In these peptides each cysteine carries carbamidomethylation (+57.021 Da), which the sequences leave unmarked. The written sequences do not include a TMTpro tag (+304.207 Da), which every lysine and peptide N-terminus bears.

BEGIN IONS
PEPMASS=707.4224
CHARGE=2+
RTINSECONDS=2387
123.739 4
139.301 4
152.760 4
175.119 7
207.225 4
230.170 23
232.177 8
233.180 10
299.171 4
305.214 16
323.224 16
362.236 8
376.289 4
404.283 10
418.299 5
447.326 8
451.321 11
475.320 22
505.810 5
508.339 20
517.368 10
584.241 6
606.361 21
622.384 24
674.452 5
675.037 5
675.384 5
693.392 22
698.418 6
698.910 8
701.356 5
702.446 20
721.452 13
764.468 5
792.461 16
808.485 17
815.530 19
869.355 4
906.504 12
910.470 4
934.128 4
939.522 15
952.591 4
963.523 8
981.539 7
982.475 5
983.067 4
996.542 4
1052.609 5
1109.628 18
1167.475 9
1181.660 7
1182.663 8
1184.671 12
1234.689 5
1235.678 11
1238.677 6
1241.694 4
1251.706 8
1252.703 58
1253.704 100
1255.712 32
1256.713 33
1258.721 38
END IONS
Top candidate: GIMSVNGK
Probability correct: 99%
Modifications: only the fixed ones | Molecular formula: C49[13C]14H110N12[15N]4O17S | Calculated mass: 1412.8307 Da | Precursor mass error: -0.3 ppm | Intensity explained: 32% | Cleavages seen: 7 of 7 | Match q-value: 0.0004 | Neutral mass: 1412.830 Da
Assignments: 305.21 tag ion; 362.24 b1; 447.33 a2; 451.32 y1; 475.32 b2; 508.34 y2; 606.36 b3; 622.38 y3; 675.38 b4-H2O; 693.39 b4; 698.42 precursor-H2O^2; 698.91 precursor-NH3^2; 721.45 y4; 764.47 a5; 792.46 b5; 808.49 y5; 906.50 b6; 939.52 y6; 963.52 b7; 1052.61 y7

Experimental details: organism=Mus musculus. Recorded for this sample: extract: streptavidin-enriched biotinylated proteins; fraction: fraction 10. The proteins were cleaved with trypsin. Tandem mass spectra were obtained by HCD.